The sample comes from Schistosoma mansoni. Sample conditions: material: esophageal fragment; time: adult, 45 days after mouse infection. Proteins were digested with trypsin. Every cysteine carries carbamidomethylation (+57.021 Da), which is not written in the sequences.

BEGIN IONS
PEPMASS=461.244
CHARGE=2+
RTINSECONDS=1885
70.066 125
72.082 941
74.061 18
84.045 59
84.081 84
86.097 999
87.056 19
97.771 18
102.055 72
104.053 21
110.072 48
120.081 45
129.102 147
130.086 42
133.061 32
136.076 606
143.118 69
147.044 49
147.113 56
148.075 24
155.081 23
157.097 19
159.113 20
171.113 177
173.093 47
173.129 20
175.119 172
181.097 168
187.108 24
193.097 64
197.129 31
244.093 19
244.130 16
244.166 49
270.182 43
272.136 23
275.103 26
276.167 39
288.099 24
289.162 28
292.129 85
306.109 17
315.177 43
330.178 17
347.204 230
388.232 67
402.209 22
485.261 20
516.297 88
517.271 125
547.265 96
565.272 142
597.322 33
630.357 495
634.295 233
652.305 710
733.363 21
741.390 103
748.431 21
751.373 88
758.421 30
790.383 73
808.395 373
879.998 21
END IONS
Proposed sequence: YQLEVNR - secure
Molecular formula: C40H64N12O13; Calculated mass: 920.4716 Da; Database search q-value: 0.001; Organism: Schistosoma mansoni
Ions assigned: 72.082: imm. V, 84.045: imm. E-H2O, 86.097: imm. L/I, 87.056: imm. N, 102.055: imm. E, 136.076: imm. Y, 175.119: y1, 272.136: y2-NH3, 275.103: b2-NH3, 289.162: y2, 292.129: b2, 388.232: y3, 517.271: y4, 630.357: y5, 741.390: y6-NH3, 758.421: y6